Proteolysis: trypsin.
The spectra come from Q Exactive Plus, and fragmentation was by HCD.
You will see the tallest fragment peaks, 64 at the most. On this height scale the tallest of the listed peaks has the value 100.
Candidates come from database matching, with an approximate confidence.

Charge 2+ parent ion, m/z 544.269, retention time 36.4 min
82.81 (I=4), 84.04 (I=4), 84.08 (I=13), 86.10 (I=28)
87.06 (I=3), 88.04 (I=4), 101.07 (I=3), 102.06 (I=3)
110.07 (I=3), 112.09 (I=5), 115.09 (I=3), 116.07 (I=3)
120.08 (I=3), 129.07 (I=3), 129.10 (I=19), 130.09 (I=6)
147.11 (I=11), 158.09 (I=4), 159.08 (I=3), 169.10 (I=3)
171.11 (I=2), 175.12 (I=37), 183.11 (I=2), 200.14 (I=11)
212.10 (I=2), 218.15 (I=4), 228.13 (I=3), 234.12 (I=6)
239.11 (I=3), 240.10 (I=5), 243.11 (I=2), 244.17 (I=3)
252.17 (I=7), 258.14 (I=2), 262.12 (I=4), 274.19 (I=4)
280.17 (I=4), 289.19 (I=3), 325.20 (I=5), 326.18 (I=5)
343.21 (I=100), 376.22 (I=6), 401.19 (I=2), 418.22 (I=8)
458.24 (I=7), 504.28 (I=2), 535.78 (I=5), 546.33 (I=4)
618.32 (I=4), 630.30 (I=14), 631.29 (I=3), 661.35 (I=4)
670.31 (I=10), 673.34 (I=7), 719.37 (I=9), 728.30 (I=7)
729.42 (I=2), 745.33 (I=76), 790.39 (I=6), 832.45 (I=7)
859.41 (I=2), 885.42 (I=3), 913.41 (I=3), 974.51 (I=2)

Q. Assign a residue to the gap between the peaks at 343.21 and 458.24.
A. Gap of 115.03 observed, consistent with residue mass 115.03 for aspartate (D).

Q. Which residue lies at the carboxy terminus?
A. Residue: arginine (R).

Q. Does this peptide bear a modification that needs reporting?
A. No modification to report.

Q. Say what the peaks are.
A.
- y(1) +R, 175.12
- y(3) +PA, 343.21
- y(4) +D, 458.24
- y(6) +PD, 670.31
- b(2) +NF, 262.12
- b(3) +R, 418.22
- b(5) +PD, 630.30
- b(6) +D, 745.33
- b(8) +PA, 913.41
- y(1)-NH3, 158.09
- y(3)-H2O, 325.20
- y(3)-NH3, 326.18
- b(3)-NH3, 401.19
- b(6)-NH3, 728.30
- a(1), 87.06
- a(2), 234.12
- a(8), 885.42
- internal-PA, 169.10
- immonium D, 88.04
- immonium R-NH3, 112.09
- immonium F, 120.08

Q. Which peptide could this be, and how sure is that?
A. {"NFRPDDPAR": "near certain"}

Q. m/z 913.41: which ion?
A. mz=913.41; ion=b(8); description=the first 8 residues (NFRPDDPA), charge 1+